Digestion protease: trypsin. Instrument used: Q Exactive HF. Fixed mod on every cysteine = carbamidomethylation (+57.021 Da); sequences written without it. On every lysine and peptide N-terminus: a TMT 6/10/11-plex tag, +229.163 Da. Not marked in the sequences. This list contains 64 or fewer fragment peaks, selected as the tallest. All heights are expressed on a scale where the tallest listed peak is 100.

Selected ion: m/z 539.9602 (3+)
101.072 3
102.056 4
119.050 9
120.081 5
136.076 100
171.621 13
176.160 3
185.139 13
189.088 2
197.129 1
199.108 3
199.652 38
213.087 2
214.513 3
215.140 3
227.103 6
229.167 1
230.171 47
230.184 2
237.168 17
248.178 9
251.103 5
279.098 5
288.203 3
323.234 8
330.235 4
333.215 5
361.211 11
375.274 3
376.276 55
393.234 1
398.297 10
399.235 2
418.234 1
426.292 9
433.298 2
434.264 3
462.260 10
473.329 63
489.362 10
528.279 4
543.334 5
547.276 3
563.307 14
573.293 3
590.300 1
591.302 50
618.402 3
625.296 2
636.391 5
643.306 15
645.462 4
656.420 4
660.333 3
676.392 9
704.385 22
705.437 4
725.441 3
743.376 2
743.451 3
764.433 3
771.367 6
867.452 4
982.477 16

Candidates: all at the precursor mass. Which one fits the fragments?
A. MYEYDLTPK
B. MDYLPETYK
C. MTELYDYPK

Option: C; peptide: MTELYDYPK. The matched b and y ions number 4 for A, 2 for B and 10 for C.

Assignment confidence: 99%
Peak assignments: 102.056: immonium E, 136.076: immonium Y, 230.171: cleaved tag, 237.168: y2^2, 251.103: int(YD-CO), 279.098: int(YD), 333.215: a1, 361.211: b1, 376.276: y1, 434.264: a2, 462.260: b2, 473.329: y2, 563.307: a3, 573.293: b3-H2O, 591.302: b3, 636.391: y3, 676.392: a4, 704.385: b4, 867.452: b5, 982.477: b6